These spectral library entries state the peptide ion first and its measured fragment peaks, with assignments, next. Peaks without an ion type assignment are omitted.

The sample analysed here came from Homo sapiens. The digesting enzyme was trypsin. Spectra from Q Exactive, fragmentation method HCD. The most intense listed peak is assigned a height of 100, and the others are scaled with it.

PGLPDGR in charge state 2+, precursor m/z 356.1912
<peaks>
70.065|100 <P immonium>
86.096|32 <L/I immonium>
112.087|2 <R-NH3 immonium>
127.086|10 <a2>
155.081|94 <b2>
158.092|6 <y1-NH3>
175.118|4 <y1>
213.086|3 <internal PD>
215.113|2 <y2-NH3>
222.612|6 <y4++>
232.139|74 <y2>
240.169|6 <a3>
268.164|12 <b3>
270.106|1 <internal PDG>
330.137|2 <y3-NH3>
347.166|4 <y3>
427.191|5 <y4-NH3>
444.217|41 <y4>
557.301|4 <y5>
614.322|14 <y6>
</peaks>
Match confidence: 0.99

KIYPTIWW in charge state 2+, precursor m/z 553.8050
<peaks>
84.081|28 <K-NH3 immonium>
86.096|47 <L/I immonium>
101.107|3 <a1>
136.075|13 <Y immonium>
159.091|100 <W immonium>
187.086|9 <y1-H2O>
205.096|39 <y1>
214.190|3 <a2>
224.174|3 <b2-H2O>
294.179|16 <internal PTI-H2O>
312.190|19 <internal PTI>
344.157|4 <internal YPT-H2O>
362.169|5 <internal YPT>
377.253|4 <a3>
387.236|7 <b3-H2O>
391.174|14 <y2>
405.247|10 <b3>
475.251|5 <internal IYPT>
498.269|9 <internal PTIW>
585.334|4 <b5-H2O>
603.346|5 <b5>
688.434|7 <a6>
698.423|5 <b6-H2O>
716.429|16 <b6>
874.514|3 <a7>
902.508|5 <b7>
</peaks>
Match confidence: 0.95